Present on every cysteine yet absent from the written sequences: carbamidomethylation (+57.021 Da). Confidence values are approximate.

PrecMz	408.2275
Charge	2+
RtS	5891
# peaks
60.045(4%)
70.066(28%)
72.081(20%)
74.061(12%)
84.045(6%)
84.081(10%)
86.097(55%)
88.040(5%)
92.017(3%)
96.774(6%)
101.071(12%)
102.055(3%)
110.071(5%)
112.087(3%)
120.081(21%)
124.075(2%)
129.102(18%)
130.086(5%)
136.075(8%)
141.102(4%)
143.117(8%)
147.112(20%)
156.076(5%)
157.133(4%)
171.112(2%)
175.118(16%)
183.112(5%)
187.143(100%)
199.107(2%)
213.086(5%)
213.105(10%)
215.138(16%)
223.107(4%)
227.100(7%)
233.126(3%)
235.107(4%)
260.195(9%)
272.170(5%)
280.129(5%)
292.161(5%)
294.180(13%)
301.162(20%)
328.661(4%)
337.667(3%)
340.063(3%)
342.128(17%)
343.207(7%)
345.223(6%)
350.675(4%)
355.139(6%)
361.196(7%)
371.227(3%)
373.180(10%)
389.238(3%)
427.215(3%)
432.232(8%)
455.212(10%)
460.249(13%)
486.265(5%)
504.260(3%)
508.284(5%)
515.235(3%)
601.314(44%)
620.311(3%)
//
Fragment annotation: 147.11 y1, 260.20 y2, 389.24 y3, 504.26 y4, 601.31 y5, 301.16 y5^2+, 215.14 b2, 427.22 b4, 129.10 y1-H2O, 130.09 y1-NH3, 371.23 y3-H2O, 294.18 b3-H2O, 74.06 a1, 187.14 a2, 213.09 int(PD), 342.13 int(PDE), 455.21 int(LPDE), 70.07 immonium P, 84.05 immonium E-H2O, 84.08 immonium K-NH3, 86.10 immonium L/I, 88.04 immonium D, 102.06 immonium E
ID: TLPDELK
Probability correct: 0.98
Molecular formula: C36H62N8O13
Precursor error: -3.9 ppm
Explained intensity: 61%
Backbone bonds with an ion: 5 of 6
Precursor neutral mass: 814.440 Da
Specificity: one end was not made by the enzyme

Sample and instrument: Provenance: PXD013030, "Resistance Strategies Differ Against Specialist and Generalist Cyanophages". Enzymatic digestion was performed using trypsin. Fragmentation by HCD; spectra measured on Q Exactive.